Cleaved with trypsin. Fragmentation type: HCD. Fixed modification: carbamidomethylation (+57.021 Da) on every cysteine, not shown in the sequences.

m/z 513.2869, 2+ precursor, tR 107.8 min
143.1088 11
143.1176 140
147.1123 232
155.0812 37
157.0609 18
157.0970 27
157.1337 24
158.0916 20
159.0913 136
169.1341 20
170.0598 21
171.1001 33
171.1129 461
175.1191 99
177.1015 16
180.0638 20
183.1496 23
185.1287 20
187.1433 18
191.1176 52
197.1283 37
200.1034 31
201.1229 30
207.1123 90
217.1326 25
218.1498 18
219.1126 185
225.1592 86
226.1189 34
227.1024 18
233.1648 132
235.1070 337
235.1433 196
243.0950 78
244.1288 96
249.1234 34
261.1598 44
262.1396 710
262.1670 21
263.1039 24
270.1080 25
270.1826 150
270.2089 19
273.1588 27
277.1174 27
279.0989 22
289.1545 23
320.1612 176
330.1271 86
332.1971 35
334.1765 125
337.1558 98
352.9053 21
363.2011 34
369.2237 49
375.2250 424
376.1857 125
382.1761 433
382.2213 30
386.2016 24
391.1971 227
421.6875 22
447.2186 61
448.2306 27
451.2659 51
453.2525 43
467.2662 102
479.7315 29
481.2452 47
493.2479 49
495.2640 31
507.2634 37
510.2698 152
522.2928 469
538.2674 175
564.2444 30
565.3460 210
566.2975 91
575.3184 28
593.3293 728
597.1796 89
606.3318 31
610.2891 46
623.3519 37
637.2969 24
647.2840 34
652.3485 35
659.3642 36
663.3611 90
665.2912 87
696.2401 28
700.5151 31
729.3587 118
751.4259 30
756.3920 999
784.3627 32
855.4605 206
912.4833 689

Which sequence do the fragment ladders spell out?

At charge 2+, a precursor m/z of 513.2869 gives a neutral mass of 1024.559 Da.

y ions: C-terminus first, starting mass water plus a proton (19.018):
y1 147.1123: +128.0945 = K
y2 262.1396: +115.0273 = D
y3 375.2250: +113.0854 = L/I
y4 522.2928: +147.0678 = F
y5 593.3293: +71.0365 = A
y6 756.3920: +163.0627 = Y
y7 855.4605: +99.0685 = V
y8 912.4833: +57.0228 = G
Last y ion to whole peptide (MH+): 113.08 = L/I

b ions read from the N-terminal end; the starting point is a proton (1.007):
b2 171.1129: +170.1056 = possibly A + V, or G + L/I (order not shown)
b3 270.1826: +99.0697 = V

The sequence assigned to this spectrum is LGVYAFIDK, and its computed mass is 1024.559 Da. These steps cannot tell L from I.

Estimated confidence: 99%
Peaks accounted for: 143.1176 = a2; 147.1123 = y1; 157.0970 = internal GV; 171.1129 = b2; 191.1176 = internal AF-CO; 207.1123 = internal YA-CO; 219.1126 = internal AF; 233.1648 = internal FI-CO; 235.1070 = internal YA; 244.1288 = y2-H2O; 261.1598 = internal FI; 262.1396 = y2; 270.1826 = b3; 320.1612 = internal GVY; 332.1971 = internal AFI; 334.1765 = internal VYA; 375.2250 = y3; 376.1857 = internal FID; 382.1761 = internal YAF; 391.1971 = internal GVYA; 448.2306 = y8-NH3 2+; 481.2452 = internal VYAF; 495.2640 = internal YAFI; 522.2928 = y4; 575.3184 = y5-H2O; 593.3293 = y5; 756.3920 = y6; 855.4605 = y7; 912.4833 = y8